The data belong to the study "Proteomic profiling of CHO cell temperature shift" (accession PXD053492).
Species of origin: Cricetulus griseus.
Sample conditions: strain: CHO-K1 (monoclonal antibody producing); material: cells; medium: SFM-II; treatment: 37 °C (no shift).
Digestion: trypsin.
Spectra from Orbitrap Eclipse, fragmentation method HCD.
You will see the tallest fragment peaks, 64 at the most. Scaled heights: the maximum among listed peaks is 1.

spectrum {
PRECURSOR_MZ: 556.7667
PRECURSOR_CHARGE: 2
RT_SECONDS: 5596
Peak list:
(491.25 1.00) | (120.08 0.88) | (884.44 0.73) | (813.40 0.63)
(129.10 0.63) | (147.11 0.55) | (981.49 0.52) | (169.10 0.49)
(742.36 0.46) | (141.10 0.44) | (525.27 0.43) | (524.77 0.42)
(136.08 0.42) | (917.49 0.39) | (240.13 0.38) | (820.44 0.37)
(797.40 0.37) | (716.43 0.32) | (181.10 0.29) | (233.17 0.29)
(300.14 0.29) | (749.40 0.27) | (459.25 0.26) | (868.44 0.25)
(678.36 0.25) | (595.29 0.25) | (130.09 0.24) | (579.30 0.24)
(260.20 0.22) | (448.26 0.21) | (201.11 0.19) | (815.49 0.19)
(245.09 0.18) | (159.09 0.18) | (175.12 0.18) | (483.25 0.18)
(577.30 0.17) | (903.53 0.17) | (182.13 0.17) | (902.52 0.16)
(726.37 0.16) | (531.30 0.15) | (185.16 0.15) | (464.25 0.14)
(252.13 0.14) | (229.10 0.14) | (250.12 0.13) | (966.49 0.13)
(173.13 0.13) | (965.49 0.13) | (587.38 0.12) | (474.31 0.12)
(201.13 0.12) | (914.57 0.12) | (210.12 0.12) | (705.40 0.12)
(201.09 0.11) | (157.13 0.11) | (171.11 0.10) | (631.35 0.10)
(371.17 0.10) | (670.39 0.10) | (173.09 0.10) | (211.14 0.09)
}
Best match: MPAAFM(+15.99)GMLK (55%); else MPAAFMGM(+15.99)LK (45%)
These differ only in where the modification sits.
Assignments (best match): Imm-F = 120.08, y1-H2O = 129.10, y1-NH3 = 130.09, y1 = 147.11, a2 = 201.11, b2 = 229.10, int PAA = 240.13, y2 = 260.20, b3 = 300.14, b4 = 371.17, y4 = 448.26, y9-CH4SO++ = 459.25, y9++ = 491.25, p-CH4SO++ = 524.77, p-CH4SO++ isotope = 525.27, y5 = 595.29, y6-CH4SO = 678.36, y6 = 742.36, y7-CH4SO = 749.40, y7 = 813.40, y8-CH4SO = 820.44, y8 = 884.44, y9-CH4SO = 917.49, y9 = 981.49